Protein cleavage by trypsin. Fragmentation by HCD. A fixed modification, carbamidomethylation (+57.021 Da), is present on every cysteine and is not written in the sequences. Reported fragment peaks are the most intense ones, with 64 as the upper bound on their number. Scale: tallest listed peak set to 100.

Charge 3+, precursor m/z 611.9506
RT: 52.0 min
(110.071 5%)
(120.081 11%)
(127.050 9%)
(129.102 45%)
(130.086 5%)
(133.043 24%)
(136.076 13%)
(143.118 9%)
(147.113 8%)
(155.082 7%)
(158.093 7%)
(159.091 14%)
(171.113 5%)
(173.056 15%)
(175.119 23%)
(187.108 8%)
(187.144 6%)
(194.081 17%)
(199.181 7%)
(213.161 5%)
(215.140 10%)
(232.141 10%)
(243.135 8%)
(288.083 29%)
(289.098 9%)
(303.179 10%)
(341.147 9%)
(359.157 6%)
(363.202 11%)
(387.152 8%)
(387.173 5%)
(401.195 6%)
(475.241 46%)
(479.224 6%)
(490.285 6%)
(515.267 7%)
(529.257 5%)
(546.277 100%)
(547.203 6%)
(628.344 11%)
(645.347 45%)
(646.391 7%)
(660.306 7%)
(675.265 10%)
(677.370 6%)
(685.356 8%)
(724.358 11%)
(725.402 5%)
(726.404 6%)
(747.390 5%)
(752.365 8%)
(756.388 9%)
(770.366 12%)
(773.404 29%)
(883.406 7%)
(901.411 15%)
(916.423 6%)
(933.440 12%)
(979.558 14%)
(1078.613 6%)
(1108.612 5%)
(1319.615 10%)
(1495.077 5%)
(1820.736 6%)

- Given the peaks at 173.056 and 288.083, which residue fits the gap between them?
  The residue matching the gap of 115.027 is aspartate (D), residue mass 115.027.

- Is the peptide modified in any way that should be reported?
  No, there is none to report.

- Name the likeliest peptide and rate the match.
  GDDVKPGTMCQVAGWGR
Conf.: 99%

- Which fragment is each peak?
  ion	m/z
imm. C(cam)	133.043
VA-CO internal	143.118
PG internal	155.082
y1-NH3	158.093
imm. W	159.091
VA internal	171.113
b2	173.056
y1	175.119
y2	232.141
b3	288.083
CQ internal	289.098
a4	359.157
b4	387.152
PGTM internal	387.173
y3-NH3	401.195
y4	475.241
y5-NH3	529.257
y5	546.277
PGTMC internal	547.203
y6	645.347
y12 2+	660.306
y13 2+	724.358
b8-H2O	752.365
y7-NH3	756.388
b8	770.366
y7	773.404
b9-H2O	883.406
b9	901.411
y8	933.440

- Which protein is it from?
  Granzyme A (GZMA, P12544), residues 139 to 155.

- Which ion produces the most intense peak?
  It is y5 at m/z 546.277: the last 5 residues (AGWGR), charge 1+.

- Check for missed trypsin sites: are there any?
  Missed sites: 0.

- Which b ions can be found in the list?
  b2, b3, b4, b8 and b9.